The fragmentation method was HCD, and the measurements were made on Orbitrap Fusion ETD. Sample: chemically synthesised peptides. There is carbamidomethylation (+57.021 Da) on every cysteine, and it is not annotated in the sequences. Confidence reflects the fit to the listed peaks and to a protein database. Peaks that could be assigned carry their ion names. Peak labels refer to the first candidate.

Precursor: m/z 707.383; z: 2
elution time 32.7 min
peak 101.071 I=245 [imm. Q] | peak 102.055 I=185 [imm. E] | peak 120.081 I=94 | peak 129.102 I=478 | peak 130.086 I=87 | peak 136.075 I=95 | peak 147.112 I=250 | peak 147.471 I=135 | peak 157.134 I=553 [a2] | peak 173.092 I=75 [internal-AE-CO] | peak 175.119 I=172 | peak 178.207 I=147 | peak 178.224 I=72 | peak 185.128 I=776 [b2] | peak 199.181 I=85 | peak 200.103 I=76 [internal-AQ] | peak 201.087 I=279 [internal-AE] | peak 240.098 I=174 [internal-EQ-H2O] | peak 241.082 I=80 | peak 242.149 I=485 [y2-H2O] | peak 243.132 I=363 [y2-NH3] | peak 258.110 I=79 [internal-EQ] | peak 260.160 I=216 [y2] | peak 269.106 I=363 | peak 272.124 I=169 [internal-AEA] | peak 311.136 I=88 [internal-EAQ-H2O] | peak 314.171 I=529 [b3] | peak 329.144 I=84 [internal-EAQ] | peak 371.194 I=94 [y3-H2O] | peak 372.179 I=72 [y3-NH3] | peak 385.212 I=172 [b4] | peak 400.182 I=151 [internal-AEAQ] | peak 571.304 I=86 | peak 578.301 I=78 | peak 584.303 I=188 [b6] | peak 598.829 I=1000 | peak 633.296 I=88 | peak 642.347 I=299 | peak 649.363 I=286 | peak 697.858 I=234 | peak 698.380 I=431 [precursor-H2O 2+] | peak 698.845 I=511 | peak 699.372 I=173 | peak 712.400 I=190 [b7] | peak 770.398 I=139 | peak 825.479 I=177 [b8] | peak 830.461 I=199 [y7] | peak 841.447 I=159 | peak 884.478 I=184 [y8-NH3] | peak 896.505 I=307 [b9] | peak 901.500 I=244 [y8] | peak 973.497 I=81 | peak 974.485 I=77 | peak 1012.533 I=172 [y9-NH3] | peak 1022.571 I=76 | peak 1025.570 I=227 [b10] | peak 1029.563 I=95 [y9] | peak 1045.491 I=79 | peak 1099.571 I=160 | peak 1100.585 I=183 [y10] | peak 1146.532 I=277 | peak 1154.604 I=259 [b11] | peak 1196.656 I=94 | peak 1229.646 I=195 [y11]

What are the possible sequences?
IAEAQAKLAEEQL - 99%

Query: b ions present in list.
b2, b3, b4, b6, b7, b8, b9, b10 and b11.

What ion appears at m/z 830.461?
The peak at m/z 830.461 is y7: the last 7 residues (KLAEEQL), charge 1+.

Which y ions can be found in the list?
y2, y7, y8, y9, y10 and y11.